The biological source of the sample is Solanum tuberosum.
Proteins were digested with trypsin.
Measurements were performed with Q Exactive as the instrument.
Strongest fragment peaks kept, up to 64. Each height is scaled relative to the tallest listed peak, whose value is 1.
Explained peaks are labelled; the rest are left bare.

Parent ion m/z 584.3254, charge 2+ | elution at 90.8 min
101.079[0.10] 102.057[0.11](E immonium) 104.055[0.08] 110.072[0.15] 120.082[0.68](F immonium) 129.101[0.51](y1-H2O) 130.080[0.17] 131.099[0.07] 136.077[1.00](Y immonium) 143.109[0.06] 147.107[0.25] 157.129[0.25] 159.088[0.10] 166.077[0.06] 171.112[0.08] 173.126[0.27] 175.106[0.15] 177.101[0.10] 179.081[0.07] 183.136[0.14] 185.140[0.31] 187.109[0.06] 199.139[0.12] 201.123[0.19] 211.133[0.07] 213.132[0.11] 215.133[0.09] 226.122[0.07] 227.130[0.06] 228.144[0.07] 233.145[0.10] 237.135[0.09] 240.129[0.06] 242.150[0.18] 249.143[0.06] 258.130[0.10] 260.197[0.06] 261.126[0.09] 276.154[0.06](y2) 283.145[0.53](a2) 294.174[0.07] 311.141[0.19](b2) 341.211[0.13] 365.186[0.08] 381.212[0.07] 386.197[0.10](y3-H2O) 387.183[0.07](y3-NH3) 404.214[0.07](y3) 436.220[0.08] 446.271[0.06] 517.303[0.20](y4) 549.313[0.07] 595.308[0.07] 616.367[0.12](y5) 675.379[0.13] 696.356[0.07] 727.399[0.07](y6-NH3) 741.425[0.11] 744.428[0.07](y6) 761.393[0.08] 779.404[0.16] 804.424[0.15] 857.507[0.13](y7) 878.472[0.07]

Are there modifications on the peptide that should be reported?
No reportable modification.

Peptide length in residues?
A total of 9 residues.

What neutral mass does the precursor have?
In daltons, 1166.636, from (m/z − 1.00728) × 2.

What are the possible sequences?
  YFLQVLQEK | 0.99

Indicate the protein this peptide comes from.
Patatin-2-Kuras 3 (pat2-k3, Q42502), residues 129 to 137.

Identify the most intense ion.
m/z 136.077 is due to Y immonium, that is, the immonium ion of tyrosine.